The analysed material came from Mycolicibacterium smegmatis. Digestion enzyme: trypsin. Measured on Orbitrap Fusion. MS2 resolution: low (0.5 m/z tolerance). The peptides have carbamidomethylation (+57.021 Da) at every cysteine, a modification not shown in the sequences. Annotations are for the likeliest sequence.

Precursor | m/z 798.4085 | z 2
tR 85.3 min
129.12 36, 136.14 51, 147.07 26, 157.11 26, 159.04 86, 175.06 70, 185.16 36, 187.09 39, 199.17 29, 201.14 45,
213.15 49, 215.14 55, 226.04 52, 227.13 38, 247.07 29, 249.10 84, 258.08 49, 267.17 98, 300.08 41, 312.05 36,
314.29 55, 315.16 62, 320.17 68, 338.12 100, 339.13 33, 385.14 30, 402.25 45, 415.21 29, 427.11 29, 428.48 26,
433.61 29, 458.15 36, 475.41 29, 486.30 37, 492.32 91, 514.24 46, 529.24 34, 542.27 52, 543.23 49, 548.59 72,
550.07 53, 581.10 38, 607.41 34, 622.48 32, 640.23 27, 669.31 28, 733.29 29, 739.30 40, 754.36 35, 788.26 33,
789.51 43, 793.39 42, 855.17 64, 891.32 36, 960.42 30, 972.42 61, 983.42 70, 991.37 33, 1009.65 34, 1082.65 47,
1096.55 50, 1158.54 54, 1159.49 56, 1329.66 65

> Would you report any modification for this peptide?
No, none to report.

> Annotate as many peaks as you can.
175.06  y1 +R
338.12  y2 +Y
754.36  y6
855.17  y7 +T
428.48  y7++
983.42  y8 +Q
1082.65  y9 +V
215.14  b2 +DV
314.29  b3 +V
385.14  b4 +A
514.24  b5 +E
157.11  y1-H2O
320.17  y2-H2O
187.09  a2
492.32  y4 or y8++
789.51  precursor-H2O++
136.14  imm(Y)

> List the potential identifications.
DVVAEVQTYVPGYR
Conf.: confident
Runners-up: none